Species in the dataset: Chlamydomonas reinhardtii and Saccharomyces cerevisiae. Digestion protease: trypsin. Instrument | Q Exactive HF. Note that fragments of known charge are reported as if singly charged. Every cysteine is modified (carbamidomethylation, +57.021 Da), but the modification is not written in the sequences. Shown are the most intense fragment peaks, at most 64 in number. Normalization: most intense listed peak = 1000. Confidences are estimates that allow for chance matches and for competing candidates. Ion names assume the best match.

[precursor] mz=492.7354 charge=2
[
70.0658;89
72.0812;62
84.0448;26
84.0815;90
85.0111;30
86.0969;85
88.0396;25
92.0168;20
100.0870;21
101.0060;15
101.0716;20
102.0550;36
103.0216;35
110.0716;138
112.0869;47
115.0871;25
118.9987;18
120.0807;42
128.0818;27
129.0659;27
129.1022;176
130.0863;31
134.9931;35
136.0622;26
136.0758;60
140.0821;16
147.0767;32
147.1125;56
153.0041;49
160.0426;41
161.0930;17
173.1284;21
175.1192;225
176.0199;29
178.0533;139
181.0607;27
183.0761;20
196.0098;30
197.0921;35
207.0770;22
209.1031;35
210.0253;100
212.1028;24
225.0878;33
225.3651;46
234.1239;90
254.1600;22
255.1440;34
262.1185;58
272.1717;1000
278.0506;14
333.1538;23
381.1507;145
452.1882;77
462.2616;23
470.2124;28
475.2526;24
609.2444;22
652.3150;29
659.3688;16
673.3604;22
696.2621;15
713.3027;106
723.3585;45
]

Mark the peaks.
y1 +R 175.1192; y2 +P 272.1717; y5 +HQD 652.3150; y6 +A 723.3585; b2 +NF 262.1185; b3 +A 333.1538; b4 +H 470.2124; b6 +QD 713.3027; y2-H2O 254.1600; y2-NH3 255.1440; b6-NH3 696.2621; a2 234.1239; internal AH 209.1031; internal HQD 381.1507; internal AHQD 452.1882; Imm-P 70.0658; Imm-Q-NH3 84.0448; Imm-D 88.0396; Imm-Q 101.0716; Imm-H 110.0716; Imm-R-NH3 112.0869; Imm-F 120.0807

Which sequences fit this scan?
- NFAHQDPR, probability 98%

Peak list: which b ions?
b2, b3, b4 and b6.